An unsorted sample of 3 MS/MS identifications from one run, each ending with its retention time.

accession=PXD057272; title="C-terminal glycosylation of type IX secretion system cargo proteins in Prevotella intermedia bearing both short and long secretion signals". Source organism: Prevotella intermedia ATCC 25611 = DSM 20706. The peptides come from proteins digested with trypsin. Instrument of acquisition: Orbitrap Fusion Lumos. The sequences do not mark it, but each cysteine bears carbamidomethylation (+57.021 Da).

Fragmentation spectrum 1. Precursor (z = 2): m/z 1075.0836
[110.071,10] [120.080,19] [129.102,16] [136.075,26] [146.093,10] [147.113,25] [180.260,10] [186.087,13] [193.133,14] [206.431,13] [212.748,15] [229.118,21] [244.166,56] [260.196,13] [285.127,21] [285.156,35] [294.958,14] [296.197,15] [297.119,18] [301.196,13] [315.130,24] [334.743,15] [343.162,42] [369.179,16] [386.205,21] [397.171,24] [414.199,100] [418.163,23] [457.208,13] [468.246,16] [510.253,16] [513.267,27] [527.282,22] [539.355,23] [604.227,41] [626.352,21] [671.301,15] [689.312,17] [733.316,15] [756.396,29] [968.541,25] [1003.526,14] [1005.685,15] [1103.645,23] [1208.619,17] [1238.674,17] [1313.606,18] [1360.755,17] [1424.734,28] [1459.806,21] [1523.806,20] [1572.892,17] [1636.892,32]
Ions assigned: y1 = 147.11 | y2 = 260.20 | y6 = 756.40 | y8 = 968.54 | y11 = 1238.67 | y13 = 1424.73 | y14 = 1523.81 | y15 = 1636.89 | b2 = 229.12 | b3 = 343.16 | b4 = 414.20 | b5 = 513.27 | b6 = 626.35 | y1-H2O = 129.10 | y10-CH4SO = 1103.65 | y14-CH4SO = 1459.81 | y15-CH4SO = 1572.89 | b4-NH3 = 397.17 | a4 = 386.21 | int(NAV) = 285.16 | int(ENA-H2O) = 297.12 | int(ENA) = 315.13 | immonium Y = 136.08
Proposed sequence: VENAVLVDAAAQVLSM[+15.9949]VYLK
Reliability: 0.99
RT: 62.8 min

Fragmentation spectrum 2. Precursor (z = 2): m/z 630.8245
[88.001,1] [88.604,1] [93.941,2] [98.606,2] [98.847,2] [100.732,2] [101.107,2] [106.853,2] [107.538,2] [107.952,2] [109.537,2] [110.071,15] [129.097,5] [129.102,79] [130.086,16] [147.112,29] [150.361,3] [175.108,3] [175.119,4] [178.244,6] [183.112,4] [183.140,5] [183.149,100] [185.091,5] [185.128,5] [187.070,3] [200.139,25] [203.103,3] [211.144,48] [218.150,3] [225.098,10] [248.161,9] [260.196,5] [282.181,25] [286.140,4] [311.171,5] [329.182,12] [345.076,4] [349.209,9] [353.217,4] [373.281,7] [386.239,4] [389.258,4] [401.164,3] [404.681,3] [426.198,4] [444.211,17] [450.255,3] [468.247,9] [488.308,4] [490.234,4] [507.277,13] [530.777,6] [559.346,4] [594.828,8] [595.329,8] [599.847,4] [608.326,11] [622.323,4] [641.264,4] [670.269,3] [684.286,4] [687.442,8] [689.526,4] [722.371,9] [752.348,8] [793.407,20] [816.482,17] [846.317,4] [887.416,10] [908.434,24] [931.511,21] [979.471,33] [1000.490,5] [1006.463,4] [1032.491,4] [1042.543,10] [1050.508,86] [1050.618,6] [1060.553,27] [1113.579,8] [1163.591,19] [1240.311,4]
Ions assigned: y1 = 147.11 | y2 = 248.16 | y3 = 349.21 | y4 = 450.26 | y5 = 507.28 | y6 = 608.33 | y7 = 722.37 | y8 = 793.41 | y9 = 908.43 | y10 = 979.47 | y10++ = 490.23 | y11 = 1050.51 | y12 = 1163.59 | b2 = 211.14 | b3 = 282.18 | b4 = 353.22 | b5 = 468.25 | y1-H2O = 129.10 | y1-NH3 = 130.09 | y11-H2O = 1032.49 | a2 = 183.15 | int(TT-CO) = 175.11 | int(TT-H2O) = 185.09 | int(LA) = 185.13 | int(AD) = 187.07 | int(TT) = 203.10 | immonium K = 101.11
Proposed sequence: PLAADANTGTTTK
Reliability: 0.99
RT: 21.5 min

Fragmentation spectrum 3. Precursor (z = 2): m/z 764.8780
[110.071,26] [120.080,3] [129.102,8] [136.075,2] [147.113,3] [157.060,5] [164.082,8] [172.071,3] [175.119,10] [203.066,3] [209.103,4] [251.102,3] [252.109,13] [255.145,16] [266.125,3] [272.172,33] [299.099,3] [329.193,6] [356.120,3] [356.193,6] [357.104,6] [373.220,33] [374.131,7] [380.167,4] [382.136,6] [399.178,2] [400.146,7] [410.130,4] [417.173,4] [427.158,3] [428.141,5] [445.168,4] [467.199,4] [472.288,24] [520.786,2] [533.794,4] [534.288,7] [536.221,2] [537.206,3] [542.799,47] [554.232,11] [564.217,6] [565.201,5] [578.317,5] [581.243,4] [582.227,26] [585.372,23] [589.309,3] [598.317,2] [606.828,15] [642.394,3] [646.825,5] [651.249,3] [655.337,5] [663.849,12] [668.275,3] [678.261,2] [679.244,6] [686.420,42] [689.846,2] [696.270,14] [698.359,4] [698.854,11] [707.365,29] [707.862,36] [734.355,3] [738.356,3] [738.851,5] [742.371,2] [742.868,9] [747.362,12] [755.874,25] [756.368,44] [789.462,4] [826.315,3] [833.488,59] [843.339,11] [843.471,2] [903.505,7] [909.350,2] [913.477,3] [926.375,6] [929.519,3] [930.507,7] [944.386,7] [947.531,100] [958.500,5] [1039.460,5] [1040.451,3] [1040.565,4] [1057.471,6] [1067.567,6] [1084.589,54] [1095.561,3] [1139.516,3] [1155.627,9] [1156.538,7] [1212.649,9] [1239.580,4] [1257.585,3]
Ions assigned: y1 = 175.12 | y2 = 272.17 | y3 = 373.22 | y4 = 472.29 | y5 = 585.37 | y6 = 686.42 | y7 = 833.49 | y8 = 947.53 | y9 = 1084.59 | y9++ = 542.80 | y10 = 1155.63 | y10++ = 578.32 | y11 = 1212.65 | y11++ = 606.83 | y12++ = 663.85 | y13++ = 707.37 | b2 = 203.07 | b4 = 374.13 | b5 = 445.17 | b6 = 582.23 | b7 = 696.27 | b8 = 843.34 | b9 = 944.39 | b10 = 1057.47 | b11 = 1156.54 | b12 = 1257.59 | y2-NH3 = 255.15 | y3-NH3 = 356.19 | y8-H2O = 929.52 | y8-NH3 = 930.51 | y9-NH3 = 1067.57 | y9-H2O++ = 533.79 | y9-NH3++ = 534.29 | y11-NH3++ = 598.32 | y12-NH3++ = 655.34 | y13-H2O++ = 698.36 | y13-NH3++ = 698.85 | b3-H2O = 299.10 | b4-H2O = 356.12 | b4-NH3 = 357.10 | b5-H2O = 427.16 | b5-NH3 = 428.14 | b6-H2O = 564.22 | b6-NH3 = 565.20 | b7-H2O = 678.26 | b7-NH3 = 679.24 | b8-NH3 = 826.32 | b9-H2O = 926.38 | b10-H2O = 1039.46 | b10-NH3 = 1040.45 | b11-NH3 = 1139.52 | b12-H2O = 1239.58 | a5 = 417.17 | a6 = 554.23 | a7 = 668.28 | precursor-H2O++ = 755.87 | precursor-NH3++ = 756.37 | int(NG) = 172.07 | int(AH) = 209.10 | int(HN) = 252.11 | int(GAH) = 266.13 | int(NGAH) = 380.17 | int(HNF) = 399.18 | immonium H = 110.07 | immonium F = 120.08 | y13++ 13C = 707.86
Proposed sequence: N[+0.9840]SNGAHNFTIVTPR
Reliability: 0.98
RT: 32.2 min